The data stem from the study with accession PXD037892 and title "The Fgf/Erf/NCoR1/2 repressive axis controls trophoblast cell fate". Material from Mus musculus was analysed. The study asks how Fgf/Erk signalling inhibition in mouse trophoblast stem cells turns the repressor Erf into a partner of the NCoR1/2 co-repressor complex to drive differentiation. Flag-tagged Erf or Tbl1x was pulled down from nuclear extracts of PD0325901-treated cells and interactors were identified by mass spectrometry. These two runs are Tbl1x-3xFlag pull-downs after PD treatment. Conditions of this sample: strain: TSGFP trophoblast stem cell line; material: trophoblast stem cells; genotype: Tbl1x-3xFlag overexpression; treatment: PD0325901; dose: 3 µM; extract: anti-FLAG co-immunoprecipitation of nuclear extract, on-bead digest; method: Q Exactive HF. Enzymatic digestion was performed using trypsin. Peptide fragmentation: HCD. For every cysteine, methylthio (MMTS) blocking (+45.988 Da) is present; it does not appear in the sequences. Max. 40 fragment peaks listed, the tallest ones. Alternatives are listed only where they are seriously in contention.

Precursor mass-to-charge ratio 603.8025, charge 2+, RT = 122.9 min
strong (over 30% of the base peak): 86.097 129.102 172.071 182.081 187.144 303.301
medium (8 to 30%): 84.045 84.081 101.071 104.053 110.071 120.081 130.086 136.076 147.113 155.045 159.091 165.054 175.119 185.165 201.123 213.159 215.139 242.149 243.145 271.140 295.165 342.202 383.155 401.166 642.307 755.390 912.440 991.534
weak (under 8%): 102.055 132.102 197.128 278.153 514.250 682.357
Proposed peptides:
1) GNVPSSELQIY (0.65)
Precursor neutral mass: 1205.590 Da
Fragment ions:
immonium E-18 84.045
immonium L/I 86.097
immonium Q 101.071
immonium E 102.055
immonium Y 136.076
b2-17 155.045
b2 172.071
y1 182.081
internal VP 197.128
internal LQ 242.149
a3 243.145
b3 271.140
y2 295.165
internal PSSE 401.166
internal PSSEL 514.250
internal PSSELQ 642.307
b9 912.440